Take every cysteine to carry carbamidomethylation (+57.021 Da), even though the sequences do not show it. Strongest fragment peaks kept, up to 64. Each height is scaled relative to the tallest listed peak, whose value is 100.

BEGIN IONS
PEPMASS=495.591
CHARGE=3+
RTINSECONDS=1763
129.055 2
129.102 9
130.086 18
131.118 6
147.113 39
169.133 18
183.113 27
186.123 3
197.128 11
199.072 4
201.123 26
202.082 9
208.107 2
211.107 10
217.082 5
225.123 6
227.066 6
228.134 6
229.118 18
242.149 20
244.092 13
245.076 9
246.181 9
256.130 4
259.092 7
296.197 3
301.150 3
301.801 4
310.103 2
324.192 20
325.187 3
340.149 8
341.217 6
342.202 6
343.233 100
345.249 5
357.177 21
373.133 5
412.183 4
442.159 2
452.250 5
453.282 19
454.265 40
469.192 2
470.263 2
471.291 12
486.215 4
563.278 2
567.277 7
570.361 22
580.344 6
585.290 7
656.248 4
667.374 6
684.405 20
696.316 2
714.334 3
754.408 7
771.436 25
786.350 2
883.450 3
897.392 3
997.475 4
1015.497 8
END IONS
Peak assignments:
147.11  y1 +K
246.18  y2 +V
343.23  y3 +P
471.29  y4 +Q
570.36  y5 +V
684.41  y6 +N
771.44  y7 +S
1015.50  y9 +DE
229.12  b2 +EV
342.20  b3 +L
470.26  b4 +Q
585.29  b5 +D
714.33  b6 +E
129.10  y1-H2O
130.09  y1-NH3
453.28  y4-H2O
454.27  y4-NH3
667.37  y6-NH3
754.41  y7-NH3
883.45  y8-NH3
563.28  y10-H2O²⁺
211.11  b2-H2O
324.19  b3-H2O
452.25  b4-H2O
567.28  b5-H2O
696.32  b6-H2O
897.39  b8-H2O
201.12  a2
169.13  int(PV-CO)
197.13  int(PV)
199.07  int(ES-H2O)
202.08  int(SN)
217.08  int(ES)
227.07  int(DE-H2O)
228.13  int(VQ)
242.15  int(LQ)
244.09  int(QD)
245.08  int(DE)
301.15  int(SNV)
325.19  int(VQP)
341.22  int(VLQ)
357.18  int(LQD)
373.13  int(QDE)
Putative peptide: EVLQDESNVQPVK (secure, 99%)
Modifications: none | Matched intensity: 84% | Bonds covered: 11 of 12 | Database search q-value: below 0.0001 | Protein: Serine/threonine-protein phosphatase (SMACR_04756, A0A8S9A0V7) | Protein positions: 55-67 | Observed mass: 1483.751 Da | Order not fixed by the main ion series: E1-V2

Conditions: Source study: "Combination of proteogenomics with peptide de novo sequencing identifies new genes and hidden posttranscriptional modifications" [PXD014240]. Species: Sordaria macrospora. Experimental condition: strain: R19027 (wild type); genotype: wild type; genome: PRJNA391581; material: mycelium; time: 7 days; medium: BMM liquid medium; method: trypsin digestion, pH 8. Proteolysis was carried out with trypsin.